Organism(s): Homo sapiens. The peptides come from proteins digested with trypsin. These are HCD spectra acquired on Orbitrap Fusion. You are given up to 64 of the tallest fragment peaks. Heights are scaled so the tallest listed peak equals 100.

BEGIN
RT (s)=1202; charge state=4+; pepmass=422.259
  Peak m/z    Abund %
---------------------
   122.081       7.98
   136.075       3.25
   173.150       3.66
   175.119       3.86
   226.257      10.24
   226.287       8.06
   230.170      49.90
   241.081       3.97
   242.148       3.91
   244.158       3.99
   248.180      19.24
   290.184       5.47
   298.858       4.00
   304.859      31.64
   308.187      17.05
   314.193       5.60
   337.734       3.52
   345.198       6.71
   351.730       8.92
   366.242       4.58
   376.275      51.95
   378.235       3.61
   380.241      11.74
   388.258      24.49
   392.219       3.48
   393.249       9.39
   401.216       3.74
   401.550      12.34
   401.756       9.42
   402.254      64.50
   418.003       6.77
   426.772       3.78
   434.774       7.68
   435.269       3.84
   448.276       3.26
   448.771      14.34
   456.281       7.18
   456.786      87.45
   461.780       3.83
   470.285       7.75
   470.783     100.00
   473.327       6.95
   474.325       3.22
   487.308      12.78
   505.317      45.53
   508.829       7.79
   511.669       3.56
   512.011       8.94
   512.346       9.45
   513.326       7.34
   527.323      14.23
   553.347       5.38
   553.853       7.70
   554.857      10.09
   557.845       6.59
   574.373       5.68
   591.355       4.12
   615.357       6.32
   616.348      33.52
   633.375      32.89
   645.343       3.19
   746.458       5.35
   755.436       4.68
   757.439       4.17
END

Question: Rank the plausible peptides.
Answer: [TMT6plex]-DK[TMT6plex]THLQEK[TMT6plex] (99%)

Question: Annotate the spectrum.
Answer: 230.170 is whole tag, 242.148 is internal-LQ, 244.158 is y2-18^2, 308.187 is y3-18^2, 314.193 is b4^3, 345.198 is b1, 351.730 is b2^2, 376.275 is y1, 393.249 is b3-18^2, 402.254 is b3^2, 418.003 is precursor-17^4, 461.780 is b4-18^2, 470.783 is b4^2, 487.308 is y2-18, 505.317 is y2, 527.323 is b5^2, 591.355 is b6^2, 616.348 is y3-17, 633.375 is y3, 746.458 is y4

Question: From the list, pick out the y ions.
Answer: y1, y2, y3 and y4.

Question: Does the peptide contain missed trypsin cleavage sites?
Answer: 1: after K2.

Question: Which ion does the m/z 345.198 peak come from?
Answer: The ion b1 gives the peak at m/z 345.198; it corresponds to the first residue (D), charge 1+.

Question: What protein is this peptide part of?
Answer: Centromere protein F (CENPF, P49454), residues 2029 to 2036.